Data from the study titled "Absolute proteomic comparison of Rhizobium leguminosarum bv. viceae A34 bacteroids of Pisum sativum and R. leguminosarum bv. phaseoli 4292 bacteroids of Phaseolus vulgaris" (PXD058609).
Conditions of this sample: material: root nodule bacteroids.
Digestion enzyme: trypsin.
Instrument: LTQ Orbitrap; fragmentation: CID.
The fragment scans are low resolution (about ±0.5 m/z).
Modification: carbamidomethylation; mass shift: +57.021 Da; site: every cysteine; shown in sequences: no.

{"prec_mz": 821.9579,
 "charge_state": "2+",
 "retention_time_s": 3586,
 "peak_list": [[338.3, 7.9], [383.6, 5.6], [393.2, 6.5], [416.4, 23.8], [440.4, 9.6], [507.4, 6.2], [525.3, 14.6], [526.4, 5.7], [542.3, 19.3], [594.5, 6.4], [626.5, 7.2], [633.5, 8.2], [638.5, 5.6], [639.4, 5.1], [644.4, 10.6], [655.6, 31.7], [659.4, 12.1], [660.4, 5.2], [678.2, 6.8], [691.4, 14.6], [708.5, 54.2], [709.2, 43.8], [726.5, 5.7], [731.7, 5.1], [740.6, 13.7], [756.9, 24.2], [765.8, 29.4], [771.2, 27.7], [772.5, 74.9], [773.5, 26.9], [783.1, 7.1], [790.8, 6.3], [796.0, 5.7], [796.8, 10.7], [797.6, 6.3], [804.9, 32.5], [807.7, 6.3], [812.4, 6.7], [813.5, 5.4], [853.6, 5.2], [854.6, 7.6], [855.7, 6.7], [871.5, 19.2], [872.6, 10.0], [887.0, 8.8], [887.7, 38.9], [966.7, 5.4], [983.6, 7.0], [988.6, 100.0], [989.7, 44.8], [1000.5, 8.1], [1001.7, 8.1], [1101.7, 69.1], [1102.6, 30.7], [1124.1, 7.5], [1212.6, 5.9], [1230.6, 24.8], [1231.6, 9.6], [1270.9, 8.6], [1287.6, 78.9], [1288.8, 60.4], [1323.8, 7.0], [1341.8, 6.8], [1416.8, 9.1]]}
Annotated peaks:
416.4: y4+
659.4: y6+ +NE
772.5: y7+ +L
887.7: y8+ +D
988.6: y9+ +T
1101.7: y10+ +I
1230.6: y11+ +E
1287.6: y12+ +G
644.4: y12++
708.5: y13++ +K
765.8: y14++ +N
542.3: b5+
655.6: b6+ +I
871.5: b8+ +TD
1212.6: y11-H2O+
338.3: b3-H2O+
525.3: b5-NH3+
638.5: b6-NH3+
853.6: b8-H2O+
854.6: b8-NH3+
966.7: b9-H2O+
1323.8: b12-NH3+
526.4: b5-NH3+ isotope
660.4: y6+ isotope
773.5: y7+ isotope
872.6: b8+ isotope
989.7: y9+ isotope
1102.6: y10+ isotope
1231.6: y11+ isotope
1288.8: y12+ isotope
Assignment: INKGEITDLNELGVK
Est. probability: 0.99
Molecular formula: C71H123N19O25
Theoretical neutral mass: 1641.8938 Da
Precursor mass error: +4.6 ppm
Share of listed intensity explained: 70%
Backbone bonds with an ion: 10 of 14
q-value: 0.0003
Neutral mass: 1641.901 Da